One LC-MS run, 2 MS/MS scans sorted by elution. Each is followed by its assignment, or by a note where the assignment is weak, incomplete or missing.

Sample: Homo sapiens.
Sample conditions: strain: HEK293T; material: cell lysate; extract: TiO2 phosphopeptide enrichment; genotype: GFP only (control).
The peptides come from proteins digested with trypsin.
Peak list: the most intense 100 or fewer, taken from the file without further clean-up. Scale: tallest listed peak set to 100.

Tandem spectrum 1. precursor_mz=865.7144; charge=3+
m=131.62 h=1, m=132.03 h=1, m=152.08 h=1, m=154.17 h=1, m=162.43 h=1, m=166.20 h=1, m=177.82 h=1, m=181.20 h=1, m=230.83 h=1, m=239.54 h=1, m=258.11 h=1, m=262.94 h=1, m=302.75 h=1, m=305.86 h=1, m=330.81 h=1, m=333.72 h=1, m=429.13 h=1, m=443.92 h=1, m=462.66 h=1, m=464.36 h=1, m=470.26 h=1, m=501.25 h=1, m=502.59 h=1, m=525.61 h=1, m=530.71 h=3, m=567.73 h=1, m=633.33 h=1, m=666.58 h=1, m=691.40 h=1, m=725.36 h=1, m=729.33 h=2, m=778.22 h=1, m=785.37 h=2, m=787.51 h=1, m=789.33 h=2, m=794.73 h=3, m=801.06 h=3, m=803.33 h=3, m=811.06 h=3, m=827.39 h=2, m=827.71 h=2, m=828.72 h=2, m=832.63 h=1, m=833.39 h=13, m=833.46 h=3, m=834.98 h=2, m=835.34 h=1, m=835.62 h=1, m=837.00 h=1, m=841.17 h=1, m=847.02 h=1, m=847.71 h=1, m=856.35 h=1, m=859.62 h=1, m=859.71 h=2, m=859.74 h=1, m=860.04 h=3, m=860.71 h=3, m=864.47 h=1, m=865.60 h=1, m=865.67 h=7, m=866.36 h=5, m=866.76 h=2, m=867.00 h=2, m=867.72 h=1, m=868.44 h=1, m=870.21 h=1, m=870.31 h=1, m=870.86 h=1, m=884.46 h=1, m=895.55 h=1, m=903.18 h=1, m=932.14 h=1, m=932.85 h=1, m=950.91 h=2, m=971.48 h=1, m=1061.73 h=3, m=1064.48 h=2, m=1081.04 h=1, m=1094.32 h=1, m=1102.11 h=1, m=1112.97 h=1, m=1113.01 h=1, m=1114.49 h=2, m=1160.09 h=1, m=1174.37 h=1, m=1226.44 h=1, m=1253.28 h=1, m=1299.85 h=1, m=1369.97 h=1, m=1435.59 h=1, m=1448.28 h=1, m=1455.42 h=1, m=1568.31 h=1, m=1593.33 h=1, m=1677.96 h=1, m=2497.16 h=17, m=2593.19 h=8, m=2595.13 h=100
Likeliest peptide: NEKPTQSVSS(ph)PEATSGSTGS(ph)VEKK
Conf.: 10%
Could also be: NEKPTQSVSS(ph)PEATS(ph)GSTGSVEKK, 10%; NEKPTQSVSS(ph)PEATSGS(ph)TGSVEKK, 10%; NEKPTQSVSS(ph)PEATSGST(ph)GSVEKK, 5%
Interpreted peaks (top candidate): prec = 2595.13, prec-H2O+++ isotope = 860.04, b15-H2O++ = 803.33, prec-H2O+++ = 859.71, b7 = 785.37, y14++ = 729.33, b8 = 884.46, y16++ = 856.35, b13 = 1435.59, b9 = 971.48

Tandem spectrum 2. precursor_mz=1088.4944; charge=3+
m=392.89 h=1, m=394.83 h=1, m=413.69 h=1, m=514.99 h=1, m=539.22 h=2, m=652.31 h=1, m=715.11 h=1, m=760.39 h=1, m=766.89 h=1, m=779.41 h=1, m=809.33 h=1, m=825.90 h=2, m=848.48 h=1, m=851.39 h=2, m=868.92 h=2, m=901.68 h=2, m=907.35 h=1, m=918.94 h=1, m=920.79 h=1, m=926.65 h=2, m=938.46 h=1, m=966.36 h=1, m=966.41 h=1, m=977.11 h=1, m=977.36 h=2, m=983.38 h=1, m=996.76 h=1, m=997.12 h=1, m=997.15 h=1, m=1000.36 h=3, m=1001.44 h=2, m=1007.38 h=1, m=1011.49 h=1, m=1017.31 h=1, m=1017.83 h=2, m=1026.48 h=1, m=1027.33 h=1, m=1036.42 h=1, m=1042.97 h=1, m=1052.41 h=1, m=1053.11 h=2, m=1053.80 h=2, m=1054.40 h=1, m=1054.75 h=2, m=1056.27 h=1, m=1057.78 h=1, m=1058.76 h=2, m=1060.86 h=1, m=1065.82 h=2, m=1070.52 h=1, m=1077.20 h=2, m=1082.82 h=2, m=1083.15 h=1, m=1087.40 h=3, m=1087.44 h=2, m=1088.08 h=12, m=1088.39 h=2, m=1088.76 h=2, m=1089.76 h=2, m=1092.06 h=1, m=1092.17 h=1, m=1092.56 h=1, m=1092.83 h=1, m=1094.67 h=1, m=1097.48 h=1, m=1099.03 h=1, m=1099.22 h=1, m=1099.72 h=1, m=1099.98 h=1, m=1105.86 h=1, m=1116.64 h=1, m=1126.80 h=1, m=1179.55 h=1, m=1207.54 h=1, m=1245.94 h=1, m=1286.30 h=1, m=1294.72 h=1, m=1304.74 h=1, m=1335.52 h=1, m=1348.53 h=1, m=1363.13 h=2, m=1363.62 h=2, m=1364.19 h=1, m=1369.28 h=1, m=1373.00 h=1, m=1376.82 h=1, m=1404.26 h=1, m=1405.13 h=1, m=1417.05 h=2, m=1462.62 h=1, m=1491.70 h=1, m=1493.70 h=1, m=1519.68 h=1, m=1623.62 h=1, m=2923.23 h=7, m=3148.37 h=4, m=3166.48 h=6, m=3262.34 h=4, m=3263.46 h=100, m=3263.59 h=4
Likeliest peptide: DLLPSGSRDEPPPASQSTSQDC(cam)SQALKQS(ph)P
Conf.: 60%
Interpreted peaks: prec = 3263.46, b29 = 3148.37, prec-NH3+++ = 1082.82, y4 = 539.22, b26++ = 1363.13, y7 = 851.39, prec-NH3+++ isotope = 1083.15, y5 = 652.31, y20++ = 1097.48, b10 = 1070.52